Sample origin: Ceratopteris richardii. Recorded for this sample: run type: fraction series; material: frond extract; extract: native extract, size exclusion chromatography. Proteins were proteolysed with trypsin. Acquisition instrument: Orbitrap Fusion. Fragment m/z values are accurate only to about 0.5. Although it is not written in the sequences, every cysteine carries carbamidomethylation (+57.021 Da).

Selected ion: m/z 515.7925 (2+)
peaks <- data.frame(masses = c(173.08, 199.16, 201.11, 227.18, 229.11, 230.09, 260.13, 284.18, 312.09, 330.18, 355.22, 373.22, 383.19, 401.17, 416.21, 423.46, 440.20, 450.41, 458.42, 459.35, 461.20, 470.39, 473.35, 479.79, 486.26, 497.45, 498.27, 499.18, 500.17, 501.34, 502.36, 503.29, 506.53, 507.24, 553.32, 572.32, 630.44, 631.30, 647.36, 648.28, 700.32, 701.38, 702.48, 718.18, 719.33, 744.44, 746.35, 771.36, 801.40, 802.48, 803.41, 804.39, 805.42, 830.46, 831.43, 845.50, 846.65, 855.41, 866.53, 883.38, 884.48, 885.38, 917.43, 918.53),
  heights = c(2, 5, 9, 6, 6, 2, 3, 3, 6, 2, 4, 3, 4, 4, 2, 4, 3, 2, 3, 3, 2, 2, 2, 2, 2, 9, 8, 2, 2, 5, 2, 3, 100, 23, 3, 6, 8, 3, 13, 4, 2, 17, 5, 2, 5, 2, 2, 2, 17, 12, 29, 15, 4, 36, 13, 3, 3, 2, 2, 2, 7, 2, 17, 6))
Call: ISEAEQILK (secure, 99%)
Modified residues: none | Molecular formula: C45H79N11O16 | Precursor mass error: -0.2 ppm | Backbone bonds with an ion: 7 of 8 | Organism: Ceratopteris richardii | Residues whose order the peaks leave open: Q6-I7
What each peak is:
173.08: a2
201.11: b2
260.13: y2
312.09: b3-18
330.18: b3
355.22: y3-18
383.19: b4-18
401.17: b4
501.34: y4
502.36: y4 13C
506.53: precursor-18^2+
630.44: y5
631.30: y5 13C
701.38: y6
702.48: y6 13C
771.36: b7
830.46: y7
831.43: y7 13C
884.48: b8
885.38: b8 13C
917.43: y8
918.53: y8 13C